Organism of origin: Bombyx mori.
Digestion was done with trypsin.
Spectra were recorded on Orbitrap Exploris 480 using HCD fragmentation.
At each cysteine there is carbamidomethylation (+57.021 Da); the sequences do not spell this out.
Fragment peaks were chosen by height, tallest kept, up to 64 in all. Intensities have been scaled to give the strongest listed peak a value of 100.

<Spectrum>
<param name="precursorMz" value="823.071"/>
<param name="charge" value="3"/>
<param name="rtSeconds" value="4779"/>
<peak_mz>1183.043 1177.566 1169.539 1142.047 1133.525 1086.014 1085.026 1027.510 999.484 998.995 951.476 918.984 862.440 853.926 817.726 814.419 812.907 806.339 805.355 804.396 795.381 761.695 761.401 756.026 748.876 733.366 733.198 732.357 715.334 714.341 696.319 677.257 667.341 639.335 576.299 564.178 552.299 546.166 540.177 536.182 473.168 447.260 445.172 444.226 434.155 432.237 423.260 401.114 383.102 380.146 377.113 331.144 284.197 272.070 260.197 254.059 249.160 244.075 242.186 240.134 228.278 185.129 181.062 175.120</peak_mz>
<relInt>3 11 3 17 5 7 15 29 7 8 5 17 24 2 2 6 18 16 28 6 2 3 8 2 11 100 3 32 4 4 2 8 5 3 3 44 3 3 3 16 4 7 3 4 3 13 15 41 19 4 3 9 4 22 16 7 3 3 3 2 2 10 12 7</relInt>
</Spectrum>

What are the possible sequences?
LANDGCIVQYRPEHGPLDAWR (0.99)

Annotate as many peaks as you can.
mz,ion
175.120,y1
185.129,b2
331.144,int(GCI)
432.237,y3
667.341,y11++
748.876,y12++
761.695,y19+++
804.396,y13-NH3++
812.907,y13++
814.419,y7
853.926,y14-NH3++
862.440,y14++
918.984,y15++
951.476,y8
998.995,y16++
1027.510,y17++
1085.026,y18++
1133.525,y19-NH3++
1142.047,y19++
1177.566,y10